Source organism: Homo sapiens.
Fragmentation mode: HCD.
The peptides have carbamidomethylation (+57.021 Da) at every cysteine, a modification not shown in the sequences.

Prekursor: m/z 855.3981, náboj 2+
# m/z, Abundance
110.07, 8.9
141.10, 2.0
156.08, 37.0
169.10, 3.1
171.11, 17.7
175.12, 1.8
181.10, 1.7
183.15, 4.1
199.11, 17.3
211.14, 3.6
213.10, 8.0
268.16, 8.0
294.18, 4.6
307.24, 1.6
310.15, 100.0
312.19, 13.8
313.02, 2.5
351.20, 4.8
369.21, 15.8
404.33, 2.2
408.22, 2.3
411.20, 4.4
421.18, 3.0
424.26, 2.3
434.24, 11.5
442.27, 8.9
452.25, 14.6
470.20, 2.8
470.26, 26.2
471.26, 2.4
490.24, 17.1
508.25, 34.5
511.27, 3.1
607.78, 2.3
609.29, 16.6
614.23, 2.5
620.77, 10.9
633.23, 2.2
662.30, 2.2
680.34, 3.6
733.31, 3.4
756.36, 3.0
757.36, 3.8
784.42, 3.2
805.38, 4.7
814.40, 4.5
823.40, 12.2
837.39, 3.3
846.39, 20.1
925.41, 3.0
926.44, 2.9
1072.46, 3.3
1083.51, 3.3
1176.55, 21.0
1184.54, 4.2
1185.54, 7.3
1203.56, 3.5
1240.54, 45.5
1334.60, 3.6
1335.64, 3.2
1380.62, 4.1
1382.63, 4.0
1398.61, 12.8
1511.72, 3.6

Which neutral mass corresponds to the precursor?
1708.782 Da, where the mass equals 2 times (m/z − 1.00728).

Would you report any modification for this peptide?
The answer is yes: oxidation on M8.

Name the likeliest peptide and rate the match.
1. TPIGTPAM(ox)NMATPTPGH 0.95

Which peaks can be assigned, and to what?
110.07 imm(H); 141.10 internal-PA-28; 156.08 y1; 169.10 internal-PA; 171.11 a2; 181.10 b2-18; 183.15 internal-PI-28; 199.11 b2; 211.14 internal-PI; 213.10 y2; 268.16 internal-PIG; 294.18 b3-18; 310.15 y3; 312.19 b3; 351.20 b4-18; 369.21 b4; 411.20 y4; 442.27 a5; 452.25 b5-18; 470.26 b5; 490.24 y5-18; 508.25 y5; 609.29 y6; 620.77 y12^2; 662.30 y13-18^2; 680.34 y7; 756.36 y15^2; 823.40 precursor-64^2; 846.39 precursor-18^2; 925.41 y9; 1072.46 y10; 1083.51 b11-18; 1176.55 y12-64; 1184.54 b12-18; 1185.54 b12-17; 1240.54 y12; 1380.62 y14-18; 1382.63 b14-18; 1398.61 y14

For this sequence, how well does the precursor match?
Taking 855.4029 as the calculated m/z, the error equals -5.6 ppm.

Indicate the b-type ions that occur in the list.
b2, b3, b4 and b5.